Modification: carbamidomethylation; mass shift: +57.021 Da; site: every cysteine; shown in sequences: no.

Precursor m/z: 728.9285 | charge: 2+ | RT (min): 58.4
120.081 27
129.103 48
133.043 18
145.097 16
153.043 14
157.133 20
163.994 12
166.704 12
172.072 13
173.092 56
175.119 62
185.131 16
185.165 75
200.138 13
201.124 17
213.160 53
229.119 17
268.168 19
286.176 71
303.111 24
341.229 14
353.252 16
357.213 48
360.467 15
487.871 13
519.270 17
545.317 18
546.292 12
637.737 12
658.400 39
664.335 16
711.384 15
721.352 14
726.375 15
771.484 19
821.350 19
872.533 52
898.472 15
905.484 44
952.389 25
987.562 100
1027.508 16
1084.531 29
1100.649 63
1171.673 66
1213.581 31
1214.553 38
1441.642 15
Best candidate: TALAIDTIINQKR
Match probability: 50%
Next best: TAIAIDTIINQKR 50%
Identified fragments (top candidate):
| m/z | ion |
|---|---|
| 145.097 | a2+ |
| 157.133 | internal AL-CO |
| 173.092 | b2+ |
| 175.119 | y1+ |
| 185.131 | internal AL |
| 201.124 | internal ID-CO |
| 229.119 | internal ID |
| 268.168 | b3-H2O+ |
| 286.176 | b3+ |
| 357.213 | b4+ |
| 545.317 | y4+ |
| 658.400 | y5+ |
| 771.484 | y6+ |
| 872.533 | y7+ |
| 987.562 | y8+ |
| 1100.649 | y9+ |
| 1171.673 | y10+ |

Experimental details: Cleaved with trypsin. The mass spectrometer was Q Exactive HF.